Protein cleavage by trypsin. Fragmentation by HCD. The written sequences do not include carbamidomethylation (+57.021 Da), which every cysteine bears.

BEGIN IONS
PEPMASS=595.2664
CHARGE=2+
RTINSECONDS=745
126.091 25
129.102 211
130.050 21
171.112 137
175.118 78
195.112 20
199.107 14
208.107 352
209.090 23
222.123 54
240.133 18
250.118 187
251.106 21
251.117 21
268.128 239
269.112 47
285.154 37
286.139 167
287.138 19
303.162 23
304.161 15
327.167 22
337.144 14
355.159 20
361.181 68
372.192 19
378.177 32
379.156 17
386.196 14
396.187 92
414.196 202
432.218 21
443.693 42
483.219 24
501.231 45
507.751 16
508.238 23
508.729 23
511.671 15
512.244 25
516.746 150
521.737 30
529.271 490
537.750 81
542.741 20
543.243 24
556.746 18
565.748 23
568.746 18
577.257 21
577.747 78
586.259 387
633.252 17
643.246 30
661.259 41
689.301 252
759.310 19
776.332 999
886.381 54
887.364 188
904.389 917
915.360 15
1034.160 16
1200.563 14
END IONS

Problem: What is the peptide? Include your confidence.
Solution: {"[Acetyl]-DKQSCPAGER": "near certain"}

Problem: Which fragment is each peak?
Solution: 776.332 -> y7, 904.389 -> y8, 529.271 -> y5, 586.259 -> p-H2O++, 689.301 -> y6, 268.128 -> b2-H2O, 414.196 -> b3, 887.364 -> y8-NH3, 286.139 -> b2, 516.746 -> y9++, 396.187 -> b3-H2O, 175.118 -> y1, 361.181 -> y3, 269.112 -> b2-NH3, 501.231 -> b4, 443.693 -> b8++, 661.259 -> b5, 643.246 -> b5-H2O, 512.244 -> y5-NH3, 483.219 -> b4-H2O, 508.238 -> y9-NH3++, 432.218 -> y4, 130.050 -> a1, 355.159 -> int PAGE, 759.310 -> y7-NH3, 287.138 -> y2-NH3, 304.161 -> y2

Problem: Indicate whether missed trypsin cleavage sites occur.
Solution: Count: 1. Location: after K2.

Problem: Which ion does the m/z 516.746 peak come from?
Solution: The m/z 516.746 peak is y9++, meaning the last 9 residues (KQSCPAGER), charge 2+.